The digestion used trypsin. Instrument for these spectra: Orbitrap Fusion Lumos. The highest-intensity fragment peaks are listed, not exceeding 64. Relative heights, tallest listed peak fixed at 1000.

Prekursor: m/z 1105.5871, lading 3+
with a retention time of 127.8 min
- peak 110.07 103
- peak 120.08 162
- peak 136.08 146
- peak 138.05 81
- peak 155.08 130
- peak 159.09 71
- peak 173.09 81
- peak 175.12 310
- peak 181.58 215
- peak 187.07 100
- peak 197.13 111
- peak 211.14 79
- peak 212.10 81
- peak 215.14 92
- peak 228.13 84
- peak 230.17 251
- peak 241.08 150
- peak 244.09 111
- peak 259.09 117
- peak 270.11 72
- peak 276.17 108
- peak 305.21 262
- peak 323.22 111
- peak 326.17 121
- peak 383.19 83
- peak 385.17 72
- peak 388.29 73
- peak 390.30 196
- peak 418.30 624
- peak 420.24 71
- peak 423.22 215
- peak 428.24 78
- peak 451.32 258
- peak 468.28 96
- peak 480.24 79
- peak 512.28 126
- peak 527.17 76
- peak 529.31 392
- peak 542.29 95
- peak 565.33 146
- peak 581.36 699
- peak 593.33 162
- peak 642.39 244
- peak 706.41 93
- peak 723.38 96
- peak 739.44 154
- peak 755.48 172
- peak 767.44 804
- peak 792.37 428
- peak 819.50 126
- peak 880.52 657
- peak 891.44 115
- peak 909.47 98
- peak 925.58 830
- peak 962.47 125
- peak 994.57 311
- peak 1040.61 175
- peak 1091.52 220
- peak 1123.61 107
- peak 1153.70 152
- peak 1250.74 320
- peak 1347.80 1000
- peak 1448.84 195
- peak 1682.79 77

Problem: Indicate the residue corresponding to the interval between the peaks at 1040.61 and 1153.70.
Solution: The gap amounts to 113.09; the matching residue is leucine or isoleucine (L/I) at residue mass 113.08.

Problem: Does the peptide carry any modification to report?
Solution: Yes; a TMTpro tag on the N-terminus.

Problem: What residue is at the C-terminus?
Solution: Arginine, R.

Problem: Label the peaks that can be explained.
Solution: 136.08 [immonium Y]; 155.08 [internal PG]; 159.09 [immonium W]; 173.09 [internal AT]; 175.12 [y1]; 187.07 [internal GE]; 211.14 [internal PL]; 228.13 [internal IN]; 241.08 [internal EE-H2O]; 244.09 [internal NE]; 259.09 [internal EE]; 276.17 [y2]; 305.21 [intact tag]; 326.17 [internal PLD]; 383.19 [internal PLDG]; 390.30 [a1]; 418.30 [b1]; 423.22 [internal PPLD]; 480.24 [internal PPLDG]; 512.28 [y5-NH3]; 529.31 [y5]; 581.36 [b2]; 593.33 [internal PPLDGI]; 642.39 [y6]; 739.44 [a3]; 755.48 [y7]; 767.44 [b3]; 880.52 [b4]; 925.58 [y9]; 994.57 [b5]; 1040.61 [y10]; 1123.61 [b6]; 1153.70 [y11]; 1250.74 [y12]; 1347.80 [y13]; 1448.84 [y14]; 1682.79 [b11]

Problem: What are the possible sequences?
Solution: (+304.21)-LYWINEDGEEELATPPLDGIILPGVTR (0.99)

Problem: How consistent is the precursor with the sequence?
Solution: Referenced to the computed m/z of 1105.5875, the error is -0.4 ppm.

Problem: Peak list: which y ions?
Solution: y1, y2, y5, y6, y7, y9, y10, y11, y12, y13 and y14.